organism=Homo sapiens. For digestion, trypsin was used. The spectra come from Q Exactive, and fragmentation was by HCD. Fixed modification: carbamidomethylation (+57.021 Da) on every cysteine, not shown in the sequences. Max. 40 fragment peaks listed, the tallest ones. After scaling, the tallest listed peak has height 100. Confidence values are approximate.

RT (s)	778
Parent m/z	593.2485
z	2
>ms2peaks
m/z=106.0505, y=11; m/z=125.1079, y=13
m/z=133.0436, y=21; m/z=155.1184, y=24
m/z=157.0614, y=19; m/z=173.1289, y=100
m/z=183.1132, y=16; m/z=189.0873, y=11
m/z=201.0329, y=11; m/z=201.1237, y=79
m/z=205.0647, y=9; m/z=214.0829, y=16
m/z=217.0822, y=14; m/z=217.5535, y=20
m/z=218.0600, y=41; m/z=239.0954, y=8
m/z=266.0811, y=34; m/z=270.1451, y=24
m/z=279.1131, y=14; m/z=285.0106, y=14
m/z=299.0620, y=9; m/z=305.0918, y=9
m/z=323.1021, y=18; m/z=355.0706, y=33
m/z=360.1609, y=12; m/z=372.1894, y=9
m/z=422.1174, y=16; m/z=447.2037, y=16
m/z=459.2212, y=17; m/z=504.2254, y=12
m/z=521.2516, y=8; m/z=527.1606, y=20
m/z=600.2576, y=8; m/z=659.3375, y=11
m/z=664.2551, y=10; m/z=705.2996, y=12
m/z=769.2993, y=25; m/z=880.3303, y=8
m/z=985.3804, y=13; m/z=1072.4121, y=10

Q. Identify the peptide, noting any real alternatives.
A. LSSEK(+114.04)GM(+15.99)GCS (prob. 99%)

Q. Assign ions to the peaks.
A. 173.1289: a_2, 201.1237: b_2, 218.0600: int. GC, 266.0811: y_2, 769.2993: y_6, 270.1451: b_3-H2O, 133.0436: imm(C(cam)), 527.1606: y_5, 323.1021: y_3, 459.2212: int. SEK(+114.04), 422.1174: int. GM(+15.99)GC, 447.2037: int. K(+114.04)GM(+15.99), 183.1132: b_2-H2O, 217.0822: int. SE, 985.3804: y_8, 705.2996: y_6-CH4SO, 504.2254: int. K(+114.04)GM(+15.99)G, 659.3375: b_5, 106.0505: y_1, 189.0873: int. SE-CO, 1072.4121: y_9, 305.0918: y_3-H2O, 205.0647: int. GM(+15.99), 372.1894: int. EK(+114.04), 880.3303: y_7-H2O

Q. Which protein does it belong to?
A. Poly(rC)-binding protein 1 (PCBP1, Q15365), residues 347 to 356.

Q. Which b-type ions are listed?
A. b2 and b5.